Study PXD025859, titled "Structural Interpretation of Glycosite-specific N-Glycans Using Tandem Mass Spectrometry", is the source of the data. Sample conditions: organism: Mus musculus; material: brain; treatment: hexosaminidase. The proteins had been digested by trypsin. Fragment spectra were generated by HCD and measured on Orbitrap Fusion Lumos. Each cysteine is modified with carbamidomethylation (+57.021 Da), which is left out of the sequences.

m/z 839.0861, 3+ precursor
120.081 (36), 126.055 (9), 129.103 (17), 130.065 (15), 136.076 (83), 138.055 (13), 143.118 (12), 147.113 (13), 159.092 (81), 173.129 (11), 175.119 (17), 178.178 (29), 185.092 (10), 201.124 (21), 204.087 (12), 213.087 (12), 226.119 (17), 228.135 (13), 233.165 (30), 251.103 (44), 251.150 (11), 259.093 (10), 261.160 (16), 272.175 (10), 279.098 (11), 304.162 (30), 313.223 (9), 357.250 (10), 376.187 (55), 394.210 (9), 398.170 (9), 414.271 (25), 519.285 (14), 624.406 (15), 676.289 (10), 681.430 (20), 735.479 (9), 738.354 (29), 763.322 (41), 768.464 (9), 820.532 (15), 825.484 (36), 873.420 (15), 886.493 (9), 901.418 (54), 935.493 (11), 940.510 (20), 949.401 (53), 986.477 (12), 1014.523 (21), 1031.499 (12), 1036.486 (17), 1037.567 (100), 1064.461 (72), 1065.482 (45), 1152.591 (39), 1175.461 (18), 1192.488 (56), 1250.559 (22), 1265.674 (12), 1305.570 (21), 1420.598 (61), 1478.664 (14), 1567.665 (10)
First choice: HLGQTSNYYWIDPDGSGPLGPLK [near certain]
Modified residues: none | Molecular formula: C115H167N29O35 | Calculated mass: 2514.2179 Da | Mass error: +7.4 ppm | Bond coverage: 14 of 22 | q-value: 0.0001 | Neutral mass: 2514.236 Da | Stretches of unproven order: H1-L2, G3-N7, Y9-W10, P18-L19, P21-L22
Fragment matches: y1-H2O 129.103; imm Y 136.076; y1 147.113; imm W 159.092; int DP-CO 185.092; int DP 213.087; b2 251.150; y3 357.250; y4 414.271; y11²⁺ 519.285; y6 624.406; y7 681.430; b7 738.354; y8 768.464; y9 825.484; a8 873.420; b8 901.418; y10 940.510; y19-H2O²⁺ 1031.499; y11 1037.567; y12 1152.591; b10 1250.559; y13 1265.674; b12 1478.664